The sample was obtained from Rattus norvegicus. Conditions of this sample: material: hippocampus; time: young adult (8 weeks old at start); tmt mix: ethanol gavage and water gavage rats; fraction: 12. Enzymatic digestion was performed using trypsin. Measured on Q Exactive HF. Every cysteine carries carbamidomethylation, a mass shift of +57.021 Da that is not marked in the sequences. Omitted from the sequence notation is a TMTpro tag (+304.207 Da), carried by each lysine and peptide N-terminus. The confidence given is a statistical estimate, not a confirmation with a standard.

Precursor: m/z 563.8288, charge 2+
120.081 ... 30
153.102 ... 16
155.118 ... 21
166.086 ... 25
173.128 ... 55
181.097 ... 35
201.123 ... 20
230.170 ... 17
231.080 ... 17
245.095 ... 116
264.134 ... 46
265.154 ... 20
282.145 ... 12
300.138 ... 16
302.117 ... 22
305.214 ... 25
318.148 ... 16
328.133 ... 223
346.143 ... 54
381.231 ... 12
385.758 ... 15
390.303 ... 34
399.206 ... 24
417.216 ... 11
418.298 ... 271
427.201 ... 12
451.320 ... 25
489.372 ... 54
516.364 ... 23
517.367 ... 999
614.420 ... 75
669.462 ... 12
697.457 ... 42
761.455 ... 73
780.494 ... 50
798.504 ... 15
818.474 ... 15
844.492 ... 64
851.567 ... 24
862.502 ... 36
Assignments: nothing assigned
ID: unknown
Precursor neutral mass: 1125.643 Da